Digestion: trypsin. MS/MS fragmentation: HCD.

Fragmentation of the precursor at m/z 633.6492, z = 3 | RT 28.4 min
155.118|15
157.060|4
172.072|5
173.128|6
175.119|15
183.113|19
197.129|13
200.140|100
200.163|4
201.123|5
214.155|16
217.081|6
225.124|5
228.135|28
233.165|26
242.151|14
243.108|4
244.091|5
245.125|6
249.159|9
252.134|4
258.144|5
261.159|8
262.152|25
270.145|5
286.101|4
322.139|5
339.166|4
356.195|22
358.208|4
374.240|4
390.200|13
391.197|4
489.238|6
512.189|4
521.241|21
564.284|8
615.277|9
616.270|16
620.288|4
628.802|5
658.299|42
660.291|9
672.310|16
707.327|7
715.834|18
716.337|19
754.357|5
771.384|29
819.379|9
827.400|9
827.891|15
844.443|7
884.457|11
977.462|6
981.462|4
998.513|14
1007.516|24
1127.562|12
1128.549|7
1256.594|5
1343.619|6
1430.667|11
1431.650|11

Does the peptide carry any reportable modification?
No reportable modification.

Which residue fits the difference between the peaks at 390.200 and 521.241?
The distance between the peaks is 131.041, which fits the residue mass of methionine (M), 131.040.

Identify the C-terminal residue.
The residue is lysine (K).

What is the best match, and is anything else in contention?
NLQLSSEENIIHMNEK
How sure: firm, 99%

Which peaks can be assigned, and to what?
  200.14 a(2)+
  658.30 y(5)+
  771.38 y(6)+
  228.14 b(2)+
  356.20 b(3)+
  521.24 y(4)+
  716.34 y(12)++ 13C
  183.11 int(LS-H2O)
  715.83 y(12)++
  672.31 y(11)++
  214.16 int(LQ-CO)
  827.89 y(14)-NH3++
  242.15 int(LQ)
  998.51 y(8)+
  390.20 y(3)+
  1127.56 y(9)+
  1430.67 y(12)+
  884.46 y(7)+
  827.40 y(14)-H2O++
  564.28 y(9)++
  1128.55 b(10)+
  707.33 y(12)-NH3++
  1343.62 y(11)+
  217.08 int(SE)
  173.13 int(LS-CO)
  754.36 y(6)-NH3+
  628.80 y(10)++
  258.14 y(2)-H2O+
  201.12 int(LS)
  244.09 int(EN)
  1256.59 y(10)+
  339.17 b(3)-NH3+
  620.29 y(10)-NH3++

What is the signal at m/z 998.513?
The annotation at m/z 998.513 is y(8)+, which stands for the last 8 residues (NIIHMNEK), charge 1+.